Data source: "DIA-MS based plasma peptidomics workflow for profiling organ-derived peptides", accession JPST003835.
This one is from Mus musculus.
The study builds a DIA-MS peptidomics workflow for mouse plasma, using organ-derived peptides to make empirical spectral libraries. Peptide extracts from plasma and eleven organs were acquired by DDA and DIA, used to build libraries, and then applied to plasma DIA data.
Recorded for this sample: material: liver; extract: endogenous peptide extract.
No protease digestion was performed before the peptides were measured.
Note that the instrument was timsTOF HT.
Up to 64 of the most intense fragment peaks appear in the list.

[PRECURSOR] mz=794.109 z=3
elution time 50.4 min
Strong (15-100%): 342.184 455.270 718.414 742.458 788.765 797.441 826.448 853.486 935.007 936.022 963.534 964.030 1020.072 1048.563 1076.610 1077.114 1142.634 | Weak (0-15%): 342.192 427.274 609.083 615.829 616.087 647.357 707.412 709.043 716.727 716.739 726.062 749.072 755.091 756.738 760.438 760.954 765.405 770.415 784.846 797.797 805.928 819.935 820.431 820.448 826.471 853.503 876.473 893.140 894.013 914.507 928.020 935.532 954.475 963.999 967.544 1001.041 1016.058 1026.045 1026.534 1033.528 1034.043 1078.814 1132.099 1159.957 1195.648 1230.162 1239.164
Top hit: PMILGYWNVRGLTHPIRMLL
Chance of being right: 90%
Formula: C111H178N30O24S2
Cleavages seen: 8 of 19
Source protein: Glutathione S-transferase Mu 1 (Gstm1, P10649)
Protein positions: 2-21
Protein's organism: Mus musculus
Neutral mass: 2379.305 Da
Stretches of unproven order: P1-M2, N8-R10, G11-H14, P15-L20
Peak assignments:
b3 342.184
a4 427.274
b4 455.270
b10++ 615.829
y6 742.458
y13++ 760.438
b14++ 819.935
b14++ iso1 820.431
y14++ 853.486
y15++ 935.007
y16++ 963.534
y16++ iso1 964.030
y17++ 1020.072
y18++ 1076.610
y18++ iso1 1077.114